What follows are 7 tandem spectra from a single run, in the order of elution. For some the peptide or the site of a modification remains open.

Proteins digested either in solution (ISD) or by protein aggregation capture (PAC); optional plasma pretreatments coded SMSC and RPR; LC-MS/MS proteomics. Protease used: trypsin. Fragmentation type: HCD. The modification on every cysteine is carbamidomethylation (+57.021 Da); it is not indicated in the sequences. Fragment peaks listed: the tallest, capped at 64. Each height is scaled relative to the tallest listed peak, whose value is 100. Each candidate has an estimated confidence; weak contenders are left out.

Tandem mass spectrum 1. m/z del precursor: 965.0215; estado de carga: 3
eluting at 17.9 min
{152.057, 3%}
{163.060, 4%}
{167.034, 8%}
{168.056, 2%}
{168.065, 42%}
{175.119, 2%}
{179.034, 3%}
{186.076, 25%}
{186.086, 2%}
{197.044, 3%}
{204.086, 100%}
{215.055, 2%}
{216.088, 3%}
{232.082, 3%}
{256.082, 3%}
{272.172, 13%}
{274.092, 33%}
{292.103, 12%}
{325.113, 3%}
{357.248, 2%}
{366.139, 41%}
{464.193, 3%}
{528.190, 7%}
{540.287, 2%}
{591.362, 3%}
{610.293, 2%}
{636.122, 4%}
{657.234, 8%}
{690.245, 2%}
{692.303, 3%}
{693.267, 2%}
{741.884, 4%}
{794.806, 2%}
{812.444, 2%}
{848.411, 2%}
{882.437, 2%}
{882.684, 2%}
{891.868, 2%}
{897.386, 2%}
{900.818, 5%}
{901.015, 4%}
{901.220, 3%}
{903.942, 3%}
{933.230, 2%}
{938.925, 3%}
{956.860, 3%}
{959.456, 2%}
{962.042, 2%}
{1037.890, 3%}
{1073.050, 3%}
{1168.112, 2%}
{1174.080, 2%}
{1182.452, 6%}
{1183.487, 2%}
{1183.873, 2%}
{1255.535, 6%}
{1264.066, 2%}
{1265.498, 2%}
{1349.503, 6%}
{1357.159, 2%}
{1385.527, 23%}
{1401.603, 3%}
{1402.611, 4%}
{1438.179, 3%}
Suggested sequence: N(+1710.60)CTDIDECR [good, 90%]
Assignments:
- y1 +R, 175.119
- y3 +EC, 464.193
- y5 +ID, 692.303
- ox HexNAc-2H2O, 168.065
- ox HexNAc-H2O, 186.076
- ox HexNAc, 204.086
- ox NeuAc-H2O, 274.092
- ox NeuAc, 292.103
- ox HexHexNAc, 366.139
- ox Hex2HexNAc, 528.190
- ox HexHexNAcNeuAc, 657.234
- Y1²⁺, 693.267
- Y2²⁺, 794.806
- Y4²⁺, 956.860
- Y5²⁺, 1037.890
- Y0, 1182.452
- Y1, 1385.527

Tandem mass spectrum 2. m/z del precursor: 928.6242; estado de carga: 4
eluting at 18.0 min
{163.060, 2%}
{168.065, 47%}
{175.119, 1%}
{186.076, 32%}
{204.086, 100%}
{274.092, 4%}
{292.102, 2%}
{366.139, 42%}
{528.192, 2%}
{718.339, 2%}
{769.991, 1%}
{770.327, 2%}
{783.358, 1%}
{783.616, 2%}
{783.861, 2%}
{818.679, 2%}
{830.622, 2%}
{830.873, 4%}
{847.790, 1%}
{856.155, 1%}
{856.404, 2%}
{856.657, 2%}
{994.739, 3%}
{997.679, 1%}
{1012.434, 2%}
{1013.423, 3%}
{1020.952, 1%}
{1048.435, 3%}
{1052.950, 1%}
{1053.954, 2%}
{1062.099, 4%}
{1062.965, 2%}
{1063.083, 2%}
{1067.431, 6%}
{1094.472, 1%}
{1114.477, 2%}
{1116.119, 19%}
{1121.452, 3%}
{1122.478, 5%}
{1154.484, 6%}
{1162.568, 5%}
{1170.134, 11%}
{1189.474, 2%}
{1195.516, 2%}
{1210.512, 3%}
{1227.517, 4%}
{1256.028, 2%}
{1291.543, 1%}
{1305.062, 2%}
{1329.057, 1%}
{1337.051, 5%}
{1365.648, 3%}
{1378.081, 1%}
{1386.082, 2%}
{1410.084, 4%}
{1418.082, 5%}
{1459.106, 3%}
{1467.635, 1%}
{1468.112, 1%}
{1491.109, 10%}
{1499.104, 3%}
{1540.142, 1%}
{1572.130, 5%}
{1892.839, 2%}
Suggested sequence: unassigned

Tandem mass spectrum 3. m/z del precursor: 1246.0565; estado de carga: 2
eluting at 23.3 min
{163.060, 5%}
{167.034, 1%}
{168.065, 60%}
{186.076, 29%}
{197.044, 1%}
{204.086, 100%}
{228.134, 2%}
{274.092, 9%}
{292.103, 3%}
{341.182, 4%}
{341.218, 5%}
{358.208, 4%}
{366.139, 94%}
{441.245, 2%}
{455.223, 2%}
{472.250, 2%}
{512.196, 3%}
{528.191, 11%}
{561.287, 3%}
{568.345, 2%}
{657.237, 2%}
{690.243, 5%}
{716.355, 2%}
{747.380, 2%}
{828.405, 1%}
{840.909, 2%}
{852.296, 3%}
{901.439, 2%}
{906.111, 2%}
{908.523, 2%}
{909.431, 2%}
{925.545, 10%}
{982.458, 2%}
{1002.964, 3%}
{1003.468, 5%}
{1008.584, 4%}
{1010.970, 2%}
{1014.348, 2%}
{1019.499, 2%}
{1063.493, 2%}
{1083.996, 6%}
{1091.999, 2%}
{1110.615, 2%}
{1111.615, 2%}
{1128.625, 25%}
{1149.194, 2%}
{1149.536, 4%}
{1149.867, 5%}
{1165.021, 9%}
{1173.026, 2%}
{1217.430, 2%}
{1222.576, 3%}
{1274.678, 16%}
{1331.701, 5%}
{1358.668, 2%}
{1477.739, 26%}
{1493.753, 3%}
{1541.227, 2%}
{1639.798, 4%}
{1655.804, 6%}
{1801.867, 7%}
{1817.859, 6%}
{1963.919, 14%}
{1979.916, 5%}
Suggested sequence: LLNINPNK with an N-glycan of about 1566 Da, composition not settled [good, 90%]
Assignments:
- y3 +PNK, 358.208
- y4 +N, 472.250
- b3 +LLN, 341.218
- b5 +IN, 568.345
- y3-NH3, 341.182
- y4-NH3, 455.223
- ox HexNAc-2H2O, 168.065
- ox HexNAc-H2O, 186.076
- ox HexNAc, 204.086
- ox HexHexNAc, 366.139
- ox HexHexNAcFuc, 512.196
- ox Hex2HexNAc, 528.191
- Y3²⁺, 747.380
- Y4²⁺, 828.405
- Y5²⁺, 909.431
- Y0, 925.545
- Y1, 1128.625
- Y1+Fuc, 1274.678
- Y2, 1331.701
- Y2+Fuc, 1477.739
- Y3, 1493.753
- Y4, 1655.804
- Y5, 1817.859
- int LN, 228.134

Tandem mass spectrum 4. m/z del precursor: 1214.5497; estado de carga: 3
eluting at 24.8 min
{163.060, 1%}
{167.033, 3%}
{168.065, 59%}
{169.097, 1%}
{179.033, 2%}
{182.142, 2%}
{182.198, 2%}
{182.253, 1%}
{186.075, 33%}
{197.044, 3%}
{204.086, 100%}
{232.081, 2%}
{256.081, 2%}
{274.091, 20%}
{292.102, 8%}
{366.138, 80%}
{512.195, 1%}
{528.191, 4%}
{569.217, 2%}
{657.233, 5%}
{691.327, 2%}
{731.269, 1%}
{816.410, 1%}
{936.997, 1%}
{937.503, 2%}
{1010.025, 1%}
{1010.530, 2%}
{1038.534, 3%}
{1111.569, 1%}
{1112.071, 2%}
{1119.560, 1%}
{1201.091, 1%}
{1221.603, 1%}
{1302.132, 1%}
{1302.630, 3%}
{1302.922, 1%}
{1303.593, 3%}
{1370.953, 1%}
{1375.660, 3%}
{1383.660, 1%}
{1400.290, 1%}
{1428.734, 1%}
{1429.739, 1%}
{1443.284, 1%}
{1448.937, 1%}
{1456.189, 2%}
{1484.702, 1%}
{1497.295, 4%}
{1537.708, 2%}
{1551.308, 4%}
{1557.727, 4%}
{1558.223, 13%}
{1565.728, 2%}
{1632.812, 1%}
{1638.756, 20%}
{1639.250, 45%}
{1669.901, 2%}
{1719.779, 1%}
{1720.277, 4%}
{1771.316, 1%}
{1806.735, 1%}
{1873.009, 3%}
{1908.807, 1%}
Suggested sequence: no peptide assigned

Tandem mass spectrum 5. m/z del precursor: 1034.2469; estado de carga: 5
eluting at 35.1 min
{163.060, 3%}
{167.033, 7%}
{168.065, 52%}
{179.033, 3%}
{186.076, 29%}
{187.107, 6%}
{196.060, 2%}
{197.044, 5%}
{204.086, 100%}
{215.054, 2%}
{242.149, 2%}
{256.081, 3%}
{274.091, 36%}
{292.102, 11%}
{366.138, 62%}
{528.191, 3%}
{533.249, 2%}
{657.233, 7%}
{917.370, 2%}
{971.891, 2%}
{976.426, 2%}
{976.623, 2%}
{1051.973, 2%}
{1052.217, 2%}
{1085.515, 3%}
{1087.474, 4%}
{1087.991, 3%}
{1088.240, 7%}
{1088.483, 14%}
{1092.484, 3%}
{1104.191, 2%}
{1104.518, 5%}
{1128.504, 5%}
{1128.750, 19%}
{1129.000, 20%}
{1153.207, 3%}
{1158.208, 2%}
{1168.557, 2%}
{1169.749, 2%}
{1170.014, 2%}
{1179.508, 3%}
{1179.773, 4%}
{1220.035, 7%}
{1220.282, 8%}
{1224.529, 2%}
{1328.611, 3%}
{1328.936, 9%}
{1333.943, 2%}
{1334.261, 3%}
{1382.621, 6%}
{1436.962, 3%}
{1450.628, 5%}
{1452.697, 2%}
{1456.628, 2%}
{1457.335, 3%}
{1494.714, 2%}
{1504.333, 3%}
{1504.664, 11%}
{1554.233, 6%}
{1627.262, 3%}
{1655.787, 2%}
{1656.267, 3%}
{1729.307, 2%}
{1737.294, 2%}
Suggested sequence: IQGEEIVFHDLN(+2262.81)LTAHGISHCPTCR [good, 90%]
Assignments:
- y4, 533.249
- y7 +SHC, 917.370
- y9 +GI, 1087.474
- y10 +H, 1224.529
- b2 +IQ, 242.149
- b10, 1168.557
- ox HexNAc-2H2O, 168.065
- ox HexNAc-H2O, 186.076
- ox HexNAc, 204.086
- ox NeuAc-H2O, 274.091
- ox NeuAc, 292.102
- ox HexHexNAc, 366.138
- ox Hex2HexNAc, 528.191
- ox HexHexNAcNeuAc, 657.233
- Y2³⁺, 1104.191
- Y3³⁺, 1158.208
- Y0²⁺, 1452.697
- Y1²⁺, 1554.233
- Y1+Fuc²⁺, 1627.262
- Y2³⁺ M+1, 1104.518

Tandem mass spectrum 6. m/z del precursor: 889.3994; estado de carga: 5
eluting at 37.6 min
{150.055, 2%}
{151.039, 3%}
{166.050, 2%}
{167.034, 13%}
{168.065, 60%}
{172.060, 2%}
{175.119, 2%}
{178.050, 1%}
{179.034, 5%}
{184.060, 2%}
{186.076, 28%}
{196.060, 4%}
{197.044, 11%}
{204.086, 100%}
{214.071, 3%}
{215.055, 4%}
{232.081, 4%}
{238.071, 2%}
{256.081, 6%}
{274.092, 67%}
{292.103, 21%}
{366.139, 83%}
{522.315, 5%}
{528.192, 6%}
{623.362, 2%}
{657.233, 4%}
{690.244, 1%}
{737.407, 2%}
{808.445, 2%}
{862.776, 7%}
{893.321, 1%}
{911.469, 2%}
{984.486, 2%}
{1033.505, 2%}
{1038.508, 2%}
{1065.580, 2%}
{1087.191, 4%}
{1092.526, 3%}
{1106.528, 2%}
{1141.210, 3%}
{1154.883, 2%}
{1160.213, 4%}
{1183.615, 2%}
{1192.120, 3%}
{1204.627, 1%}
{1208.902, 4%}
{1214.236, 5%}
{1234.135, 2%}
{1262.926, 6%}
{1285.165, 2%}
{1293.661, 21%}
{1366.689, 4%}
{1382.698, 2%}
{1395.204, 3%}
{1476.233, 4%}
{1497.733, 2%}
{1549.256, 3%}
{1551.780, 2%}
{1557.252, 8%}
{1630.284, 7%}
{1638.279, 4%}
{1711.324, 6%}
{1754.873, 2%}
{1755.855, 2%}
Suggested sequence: LGLSFNSISAVDN(+2059.73)GSLANTPHLR [good, 90%]
Assignments:
- y1 +R, 175.119
- y4 +PHL, 522.315
- y5 +T, 623.362
- y6 +N, 737.407
- y7 +A, 808.445
- y10 +GSL, 1065.580
- y15, 1551.780
- b12, 1204.627
- ox HexNAc-2H2O, 168.065
- ox HexNAc-H2O, 186.076
- ox HexNAc, 204.086
- ox NeuAc-H2O, 274.092
- ox NeuAc, 292.103
- ox HexHexNAc, 366.139
- ox Hex2HexNAc, 528.192
- ox HexHexNAcNeuAc, 657.233
- Y1³⁺, 862.776
- Y1+Fuc³⁺, 911.469
- Y3³⁺, 984.486
- Y4³⁺, 1038.508
- Y5³⁺, 1092.526
- Y0²⁺, 1192.120
- Y1²⁺, 1293.661
- Y1+Fuc²⁺, 1366.689
- Y2²⁺, 1395.204
- Y3²⁺, 1476.233
- Y4²⁺, 1557.252
- Y5²⁺, 1638.279

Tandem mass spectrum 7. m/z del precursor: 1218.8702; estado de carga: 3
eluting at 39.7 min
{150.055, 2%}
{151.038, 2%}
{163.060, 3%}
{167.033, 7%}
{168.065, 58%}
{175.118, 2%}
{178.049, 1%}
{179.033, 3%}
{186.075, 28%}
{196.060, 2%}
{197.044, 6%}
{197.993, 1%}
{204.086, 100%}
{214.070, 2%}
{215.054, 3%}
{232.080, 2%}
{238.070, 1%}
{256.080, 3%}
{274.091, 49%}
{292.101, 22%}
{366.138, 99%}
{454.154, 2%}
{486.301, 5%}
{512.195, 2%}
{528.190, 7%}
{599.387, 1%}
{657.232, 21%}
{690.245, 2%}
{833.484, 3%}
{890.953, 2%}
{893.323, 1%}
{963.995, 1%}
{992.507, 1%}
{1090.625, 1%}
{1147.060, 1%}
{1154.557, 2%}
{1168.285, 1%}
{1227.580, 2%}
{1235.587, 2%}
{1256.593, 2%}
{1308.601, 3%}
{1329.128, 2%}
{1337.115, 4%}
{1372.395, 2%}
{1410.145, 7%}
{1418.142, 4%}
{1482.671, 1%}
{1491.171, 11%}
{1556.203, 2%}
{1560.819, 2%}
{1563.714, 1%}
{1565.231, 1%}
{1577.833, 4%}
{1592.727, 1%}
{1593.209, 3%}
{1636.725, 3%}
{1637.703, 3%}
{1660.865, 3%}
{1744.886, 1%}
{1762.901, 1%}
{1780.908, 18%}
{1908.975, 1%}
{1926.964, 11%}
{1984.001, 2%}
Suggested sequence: unidentified